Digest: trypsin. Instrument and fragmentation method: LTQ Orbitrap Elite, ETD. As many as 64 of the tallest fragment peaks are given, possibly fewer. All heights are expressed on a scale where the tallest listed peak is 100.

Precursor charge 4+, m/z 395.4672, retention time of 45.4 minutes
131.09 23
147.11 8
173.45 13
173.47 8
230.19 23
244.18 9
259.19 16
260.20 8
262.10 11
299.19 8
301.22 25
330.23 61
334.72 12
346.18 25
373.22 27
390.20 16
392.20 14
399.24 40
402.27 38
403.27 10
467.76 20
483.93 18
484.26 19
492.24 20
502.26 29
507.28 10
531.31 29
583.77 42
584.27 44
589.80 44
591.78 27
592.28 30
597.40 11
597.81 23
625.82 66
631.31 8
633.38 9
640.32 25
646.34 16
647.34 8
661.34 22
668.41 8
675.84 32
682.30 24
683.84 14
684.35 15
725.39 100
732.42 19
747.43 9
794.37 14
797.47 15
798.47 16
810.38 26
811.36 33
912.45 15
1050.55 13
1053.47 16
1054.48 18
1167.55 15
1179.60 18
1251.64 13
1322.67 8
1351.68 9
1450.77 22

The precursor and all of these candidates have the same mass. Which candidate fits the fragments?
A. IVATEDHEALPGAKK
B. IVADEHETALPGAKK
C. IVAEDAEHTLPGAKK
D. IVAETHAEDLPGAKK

IVATEDHEALPGAKK (A).

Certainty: 0.99
Fragment assignments: 131.09 (z1) | 147.11 (y1) | 230.19 (c2) | 259.19 (z2) | 260.20 (z2+H) | 299.19 (z6^2) | 301.22 (c3) | 330.23 (z3) | 334.72 (z7^2) | 392.20 (c7^2) | 399.24 (z8^2) | 402.27 (c4) | 467.76 (z9^2) | 483.93 (c14^3) | 484.26 (c14^3+i) | 492.24 (c9^2) | 531.31 (c5) | 589.80 (z11^2) | 625.82 (c12^2) | 640.32 (z12^2) | 646.34 (c6) | 661.34 (c13^2) | 675.84 (z13^2) | 725.39 (c14^2) | 797.47 (z8) | 798.47 (z8+H) | 912.45 (c8) | 1050.55 (z10+H) | 1179.60 (z11+H) | 1351.68 (z13+H)